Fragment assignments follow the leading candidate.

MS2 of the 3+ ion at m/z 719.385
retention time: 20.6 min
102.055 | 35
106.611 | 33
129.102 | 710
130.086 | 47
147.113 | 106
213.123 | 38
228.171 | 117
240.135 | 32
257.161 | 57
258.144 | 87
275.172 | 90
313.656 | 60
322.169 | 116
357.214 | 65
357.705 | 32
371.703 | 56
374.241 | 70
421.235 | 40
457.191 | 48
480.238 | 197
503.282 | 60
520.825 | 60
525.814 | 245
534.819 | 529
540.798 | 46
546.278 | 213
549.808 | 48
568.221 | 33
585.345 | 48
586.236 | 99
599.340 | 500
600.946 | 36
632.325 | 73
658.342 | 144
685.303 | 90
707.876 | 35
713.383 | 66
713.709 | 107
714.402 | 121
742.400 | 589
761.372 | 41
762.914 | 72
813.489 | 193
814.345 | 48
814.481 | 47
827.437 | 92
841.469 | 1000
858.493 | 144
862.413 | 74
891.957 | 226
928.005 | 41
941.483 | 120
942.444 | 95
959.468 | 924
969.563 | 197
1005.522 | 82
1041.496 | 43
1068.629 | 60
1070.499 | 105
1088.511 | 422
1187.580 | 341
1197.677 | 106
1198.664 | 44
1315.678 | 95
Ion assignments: y(1) +K = 147.113; y(2) +Q = 275.172; y(3) +V = 374.241; y(4) +E = 503.282; y(5) +E = 632.325; y(6) +E = 761.372; y(7) +T = 862.413; y(8) +P = 959.468; y(8)++ = 480.238; y(9) +E = 1088.511; y(10) +V = 1187.580; y(11) +K = 1315.678; y(11)++ = 658.342; y(12)++ +V = 707.876; b(5) = 546.278; b(6)++ +P = 322.169; b(7) +V = 742.400; b(7)++ = 371.703; b(8) +V = 841.469; b(8)++ = 421.235; b(9) +K = 969.563; b(10) +V = 1068.629; b(10)++ = 534.819; b(11) +E = 1197.677; b(11)++ = 599.340; b(14)++ +PTE = 762.914; b(15)++ +E = 827.437; b(16)++ +E = 891.957; b(17)++ +V = 941.483; b(18)++ +Q = 1005.522; y(1)-H2O = 129.102; y(1)-NH3 = 130.086; y(2)-H2O = 257.161; y(2)-NH3 = 258.144; y(3)-NH3 = 357.214; y(8)-NH3 = 942.444; y(9)-H2O = 1070.499; b(6)-NH3++ = 313.656; b(10)-H2O++ = 525.814; a(7) = 714.402; precursor-H2O+++ = 713.383; precursor-NH3+++ = 713.709; int(VK) = 228.171; int(EPTE) = 457.191; int(PTEEE) = 586.236; int(PTEEEV) = 685.303; immonium E = 102.055
Leading candidate: GRFNAPVVKVEPTEEEVQK (very high)
Mods: none
Theoretical neutral mass: 2155.1273 Da
Intensity explained: 90%
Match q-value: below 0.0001
Protein match: Translation initiation factor IF-2 (infB, F0RCH9)
Protein's organism: Cellulophaga lytica
Stretches of unproven order: G1-A5

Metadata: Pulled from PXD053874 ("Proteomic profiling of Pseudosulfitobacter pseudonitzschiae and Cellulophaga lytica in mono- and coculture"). Species in the dataset: Cellulophaga lytica and Pseudosulfitobacter pseudonitzschiae. Sample conditions: material: cells from agar colonies; medium: RMAR agar (1.2% agar). Digestion of the proteins employed trypsin. The measurements used Orbitrap Exploris 480 as the mass spectrometer and HCD for fragmentation.